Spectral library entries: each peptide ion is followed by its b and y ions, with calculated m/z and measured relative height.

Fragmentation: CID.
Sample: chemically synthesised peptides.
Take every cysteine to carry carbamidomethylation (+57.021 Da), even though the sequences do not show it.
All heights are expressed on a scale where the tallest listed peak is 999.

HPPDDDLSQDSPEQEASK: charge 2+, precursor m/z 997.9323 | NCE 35
434.22; 10 (y4)
562.28; 60 (y5)
677.25; 50 (b6)
788.38; 70 (y7)
790.34; 30 (b7)
845.84; 20 (b15(2+))
875.41; 340 (y8)
877.37; 20 (b8)
880.88; 80 (y16(2+))
924.88; 20 (b17(2+))
929.40; 999 (y17(2+))
990.44; 20 (y9)
1118.50; 20 (y10)
1120.45; 190 (b10)
1205.53; 40 (y11)
1207.49; 60 (b11)
1318.61; 110 (y12)
1433.64; 130 (y13)
1548.67; 50 (y14)
1561.64; 20 (b14)
1663.69; 50 (y15)
1690.68; 20 (b15)
1760.75; 150 (y16)
1761.72; 50 (b16)
1848.75; 10 (b17)

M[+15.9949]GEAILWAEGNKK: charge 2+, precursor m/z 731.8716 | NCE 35
334.11; 148 (b3)
405.14; 185 (b4)
446.27; 222 (y4)
473.26; 74 (y8(2+))
518.23; 148 (b5)
565.32; 74 (y10(2+))
575.31; 185 (y5)
629.84; 111 (y11(2+))
631.31; 148 (b6)
646.35; 481 (y6)
658.35; 37 (y12(2+))
817.39; 148 (b7)
832.43; 777 (y7)
888.43; 74 (b8)
945.52; 999 (y8)
1017.47; 74 (b9)
1058.60; 259 (y9)
1129.64; 296 (y10)

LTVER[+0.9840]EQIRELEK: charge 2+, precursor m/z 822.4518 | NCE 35
276.16; 80 (y2)
314.21; 20 (b3)
389.24; 130 (y3)
443.25; 230 (b4)
518.28; 120 (y4)
522.79; 70 (y8(2+))
563.81; 70 (b9(2+))
600.34; 30 (b5)
601.33; 190 (y9(2+))
628.34; 250 (b10(2+))
665.85; 130 (y10(2+))
674.38; 490 (y5)
684.88; 90 (b11(2+))
715.39; 250 (y11(2+))
729.38; 50 (b6)
749.40; 150 (b12(2+))
765.91; 110 (y12(2+))
787.47; 300 (y6)
857.44; 30 (b7)
915.53; 310 (y7)
970.52; 50 (b8)
1044.57; 999 (y8)
1126.62; 120 (b9)
1201.65; 90 (y9)
1255.66; 190 (b10)
1330.70; 40 (y10)
1368.75; 330 (b11)
1429.76; 20 (y11)
1497.79; 300 (b12)

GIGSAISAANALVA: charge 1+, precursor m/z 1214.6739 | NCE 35
657.36; 30 (b8)
728.39; 40 (b9)
829.48; 10 (y9)
842.44; 50 (b10)
913.47; 240 (b11)
1026.56; 400 (b12)
1125.63; 999 (b13)

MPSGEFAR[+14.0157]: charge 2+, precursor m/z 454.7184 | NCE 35
189.13; 50 (y1)
229.10; 110 (b2)
260.17; 30 (y2)
316.13; 50 (b3)
340.67; 40 (y6(2+))
373.15; 30 (b4)
389.20; 999 (y7(2+))
407.24; 90 (y3)
502.20; 30 (b5)
536.28; 50 (y4)
593.30; 120 (y5)
649.27; 20 (b6)
680.34; 370 (y6)
720.30; 20 (b7)
777.39; 390 (y7)

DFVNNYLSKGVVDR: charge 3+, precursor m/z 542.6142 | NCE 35
175.12; 70 (y1)
244.65; 20 (y4(2+))
263.10; 260 (b2)
273.16; 10 (y5(2+))
290.15; 50 (y2)
337.20; 10 (y6(2+))
362.17; 90 (b3)
389.21; 340 (y3)
437.26; 10 (y8(2+))
476.21; 80 (b4)
488.28; 140 (y4)
518.79; 60 (y9(2+))
569.78; 40 (b10(2+))
575.81; 140 (y10(2+))
619.31; 150 (b11(2+))
632.84; 430 (y11(2+))
668.85; 10 (b12(2+))
673.40; 70 (y6)
682.37; 999 (y12(2+))
726.36; 10 (b13(2+))
753.32; 60 (b6)
755.90; 40 (y13(2+))
866.40; 30 (b7)
953.44; 20 (b8)
1138.55; 10 (b10)

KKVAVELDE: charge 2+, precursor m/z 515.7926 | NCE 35
148.06; 50 (y1)
257.20; 70 (b2)
263.09; 500 (y2)
263.69; 60 (b5(2+))
328.21; 40 (b6(2+))
356.27; 150 (b3)
376.17; 190 (y3)
384.75; 30 (b7(2+))
427.30; 140 (b4)
442.27; 999 (b8(2+))
451.75; 160 (y8(2+))
505.21; 210 (y4)
526.37; 649 (b5)
604.28; 130 (y5)
655.41; 360 (b6)
675.32; 70 (y6)
768.50; 549 (b7)
774.39; 70 (y7)
883.52; 350 (b8)
902.48; 120 (y8)

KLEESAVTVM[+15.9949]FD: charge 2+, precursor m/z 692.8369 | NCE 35
281.11; 170 (y2)
371.23; 30 (b3)
428.15; 669 (y3)
479.27; 20 (b9(2+))
500.27; 50 (b4)
527.22; 150 (y4)
552.78; 130 (b10(2+))
587.30; 60 (b5)
626.32; 589 (b11(2+))
628.26; 699 (y5)
658.34; 150 (b6)
727.33; 120 (y6)
757.41; 879 (b7)
798.37; 40 (y7)
858.46; 170 (b8)
885.40; 60 (y8)
957.53; 999 (b9)
1014.44; 30 (y9)
1104.56; 450 (b10)
1143.49; 20 (y10)
1256.57; 40 (y11)

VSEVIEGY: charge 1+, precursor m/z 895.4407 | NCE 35
316.15; 310 (b3)
368.15; 40 (y3)
415.22; 330 (b4)
481.23; 320 (y4)
528.30; 759 (b5)
580.30; 110 (y5)
657.35; 999 (b6)
709.34; 100 (y6)
714.37; 869 (b7)
796.37; 20 (y7)

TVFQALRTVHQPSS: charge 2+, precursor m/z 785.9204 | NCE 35
290.13; 80 (y3)
418.19; 40 (y4)
547.29; 20 (b5)
555.25; 80 (y5)
577.33; 180 (b10(2+))
612.33; 20 (y11(2+))
641.36; 999 (b11(2+))
654.32; 40 (y6)
685.86; 80 (y12(2+))
689.88; 20 (b12(2+))
733.40; 210 (b13(2+))
735.40; 20 (y13(2+))
755.37; 30 (y7)
816.47; 60 (b7)
911.47; 50 (y8)
917.52; 30 (b8)
1016.59; 280 (b9)
1024.55; 40 (y9)
1095.59; 30 (y10)
1153.65; 300 (b10)
1223.65; 20 (y11)
1281.71; 320 (b11)